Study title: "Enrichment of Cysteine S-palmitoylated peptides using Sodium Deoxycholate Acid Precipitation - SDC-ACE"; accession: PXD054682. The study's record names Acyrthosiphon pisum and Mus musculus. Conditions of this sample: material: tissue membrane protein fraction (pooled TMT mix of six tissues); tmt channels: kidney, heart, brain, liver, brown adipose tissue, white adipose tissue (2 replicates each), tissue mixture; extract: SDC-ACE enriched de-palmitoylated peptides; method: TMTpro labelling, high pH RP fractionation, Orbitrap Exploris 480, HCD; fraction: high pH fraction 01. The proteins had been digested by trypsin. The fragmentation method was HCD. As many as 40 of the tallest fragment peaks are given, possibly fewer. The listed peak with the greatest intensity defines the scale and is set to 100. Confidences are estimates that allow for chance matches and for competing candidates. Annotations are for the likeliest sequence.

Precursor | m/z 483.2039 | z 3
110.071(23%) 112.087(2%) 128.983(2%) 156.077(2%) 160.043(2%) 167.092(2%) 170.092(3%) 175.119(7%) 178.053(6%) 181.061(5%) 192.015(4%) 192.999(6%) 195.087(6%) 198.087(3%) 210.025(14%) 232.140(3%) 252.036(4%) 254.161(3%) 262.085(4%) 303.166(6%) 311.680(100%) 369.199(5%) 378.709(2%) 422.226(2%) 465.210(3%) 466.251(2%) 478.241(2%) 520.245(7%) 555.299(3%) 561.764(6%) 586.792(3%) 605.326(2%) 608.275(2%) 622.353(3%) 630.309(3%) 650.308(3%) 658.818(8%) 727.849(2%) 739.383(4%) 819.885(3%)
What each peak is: 175.12 (y1 +R), 232.14 (y2 +G), 369.20 (y3 +H), 622.35 (y5 +PR), 311.68 (y5++), 520.25 (y9++), 262.09 (b2 +NM(ox)), 605.33 (y5-NH3), 303.17 (y5-NH3++), 198.09 (b2-CH4SO), 167.09 (int HG-CO), 195.09 (int HG), 254.16 (int PR), 110.07 (H immonium), 112.09 (R-NH3 immonium)
Possible sequences: {"NM(ox)M(ox)AAC(cam)DPRHGR": 0.99}
Explained intensity: 65%
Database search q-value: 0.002
Observed mass: 1446.590 Da
Stretches of unproven order: N1-M2, A4-D7, P8-R9